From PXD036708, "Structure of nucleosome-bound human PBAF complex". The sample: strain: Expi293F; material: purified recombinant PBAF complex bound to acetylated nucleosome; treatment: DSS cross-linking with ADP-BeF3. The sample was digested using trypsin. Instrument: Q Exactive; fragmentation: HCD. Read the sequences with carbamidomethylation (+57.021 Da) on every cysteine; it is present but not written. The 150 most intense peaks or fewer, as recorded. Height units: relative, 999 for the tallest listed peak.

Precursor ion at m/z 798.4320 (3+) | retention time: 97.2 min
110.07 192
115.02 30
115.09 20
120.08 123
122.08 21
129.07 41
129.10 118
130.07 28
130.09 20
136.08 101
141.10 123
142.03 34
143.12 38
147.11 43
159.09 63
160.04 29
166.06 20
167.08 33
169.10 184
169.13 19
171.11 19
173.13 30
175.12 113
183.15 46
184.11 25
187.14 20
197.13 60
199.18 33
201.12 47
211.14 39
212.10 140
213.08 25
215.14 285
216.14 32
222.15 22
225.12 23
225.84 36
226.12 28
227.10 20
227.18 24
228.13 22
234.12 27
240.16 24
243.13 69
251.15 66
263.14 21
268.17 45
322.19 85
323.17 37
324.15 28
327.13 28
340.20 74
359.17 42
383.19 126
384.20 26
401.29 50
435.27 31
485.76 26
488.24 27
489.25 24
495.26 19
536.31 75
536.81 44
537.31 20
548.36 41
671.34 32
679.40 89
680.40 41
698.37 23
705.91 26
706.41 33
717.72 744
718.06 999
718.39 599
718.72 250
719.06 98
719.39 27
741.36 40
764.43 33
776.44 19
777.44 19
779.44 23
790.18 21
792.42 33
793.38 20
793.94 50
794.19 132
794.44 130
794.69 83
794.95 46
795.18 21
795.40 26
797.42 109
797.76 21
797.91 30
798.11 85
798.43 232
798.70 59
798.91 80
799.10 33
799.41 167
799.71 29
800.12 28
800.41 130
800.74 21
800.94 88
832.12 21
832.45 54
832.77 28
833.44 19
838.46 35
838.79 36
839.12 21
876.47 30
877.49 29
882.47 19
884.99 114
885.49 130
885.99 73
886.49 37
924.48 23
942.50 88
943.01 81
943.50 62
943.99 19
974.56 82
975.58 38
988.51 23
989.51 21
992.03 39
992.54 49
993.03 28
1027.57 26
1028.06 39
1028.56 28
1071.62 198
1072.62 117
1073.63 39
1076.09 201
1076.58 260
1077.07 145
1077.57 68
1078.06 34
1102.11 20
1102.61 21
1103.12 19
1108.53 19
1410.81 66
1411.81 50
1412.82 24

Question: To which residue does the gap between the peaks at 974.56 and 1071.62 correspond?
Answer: With a residue mass of 97.05, proline (P) matches the gap of 97.06.

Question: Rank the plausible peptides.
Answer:
1. EIPAVDPNFPNKPPLTFDIIR	firm, 99%

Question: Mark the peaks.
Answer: y1 +R at 175.12, y3 +II at 401.29, y6 +TFD at 764.43, y8 +PL at 974.56, y9 +P at 1071.62, y9 2+ at 536.31, y12 +PNK at 1410.81, y12 2+ at 705.91, y13 2+ +F at 779.44, y15 2+ +PN at 884.99, y16 2+ +D at 942.50, y17 2+ +V at 992.03, y19 2+ +PA at 1076.09, y19 3+ at 717.72, b2 +EI at 243.13, y15-NH3 2+ at 876.47, b2-H2O at 225.12, a2 at 215.14, precursor-H2O 3+ at 792.42, precursor 3+ at 798.43, int. PAV at 268.17, int. DPN at 327.13, int. PNK at 340.20, int. PNF at 359.17, int. PAVD at 383.19, int. PPLTFD at 671.34, imm. F at 120.08, a2 13C at 216.14, int. PAVD 13C at 384.20, y9 2+ 13C at 536.81, y9 2+ 13C2 at 537.31, y12 2+ 13C at 706.41, y19 3+ 13C at 718.06, y19 3+ 13C2 at 718.39, y19 3+ 13C3 at 718.72, y15 2+ 13C at 885.49, y15 2+ 13C2 at 885.99, y15 2+ 13C3 at 886.49, y16 2+ 13C at 943.01, y16 2+ 13C2 at 943.50, y17 2+ 13C at 992.54, y17 2+ 13C2 at 993.03, y9 13C at 1072.62, y19 2+ 13C at 1076.58, y19 2+ 13C2 at 1077.07, y19 2+ 13C3 at 1077.57, y12 13C at 1411.81